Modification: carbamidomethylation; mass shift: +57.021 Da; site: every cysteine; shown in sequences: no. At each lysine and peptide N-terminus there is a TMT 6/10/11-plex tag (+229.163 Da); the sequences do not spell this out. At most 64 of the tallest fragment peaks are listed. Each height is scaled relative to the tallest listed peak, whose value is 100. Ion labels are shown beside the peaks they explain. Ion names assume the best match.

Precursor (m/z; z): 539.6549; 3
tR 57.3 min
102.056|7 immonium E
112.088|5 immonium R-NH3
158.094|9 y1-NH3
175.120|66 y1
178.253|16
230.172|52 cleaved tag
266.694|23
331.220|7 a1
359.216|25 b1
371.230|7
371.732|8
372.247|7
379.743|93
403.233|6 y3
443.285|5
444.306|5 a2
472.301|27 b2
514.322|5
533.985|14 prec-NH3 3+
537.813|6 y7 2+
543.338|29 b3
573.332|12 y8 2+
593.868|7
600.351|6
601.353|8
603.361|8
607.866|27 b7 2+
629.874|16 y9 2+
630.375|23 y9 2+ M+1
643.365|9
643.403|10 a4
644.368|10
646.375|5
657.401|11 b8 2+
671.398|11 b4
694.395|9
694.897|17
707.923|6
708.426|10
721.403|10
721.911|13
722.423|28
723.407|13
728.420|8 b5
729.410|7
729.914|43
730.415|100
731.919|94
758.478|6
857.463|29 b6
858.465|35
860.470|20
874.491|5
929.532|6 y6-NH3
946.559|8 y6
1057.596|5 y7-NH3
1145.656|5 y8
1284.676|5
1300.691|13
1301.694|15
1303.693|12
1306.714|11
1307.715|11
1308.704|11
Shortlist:
- ELAQGEKVER, very high, 99%
Modified residues: only the fixed ones
Monoisotopic mass: 1615.9299 Da
Mass error: +8.0 ppm
Explained intensity: 38%
Backbone bonds with an ion: 9 of 9
Observed mass: 1615.943 Da
Order not fixed by the main ion series: none

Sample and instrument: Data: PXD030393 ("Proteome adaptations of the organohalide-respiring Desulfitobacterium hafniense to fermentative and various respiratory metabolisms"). Species sampled: Desulfitobacterium hafniense DCB-2. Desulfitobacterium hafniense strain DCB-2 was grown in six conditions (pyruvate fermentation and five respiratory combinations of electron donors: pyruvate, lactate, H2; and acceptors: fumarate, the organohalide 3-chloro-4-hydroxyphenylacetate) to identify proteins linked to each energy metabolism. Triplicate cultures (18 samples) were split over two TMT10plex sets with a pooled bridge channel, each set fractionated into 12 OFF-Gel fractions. The proteins had been digested by trypsin. The measurements used Orbitrap Fusion Lumos as the mass spectrometer and HCD for fragmentation.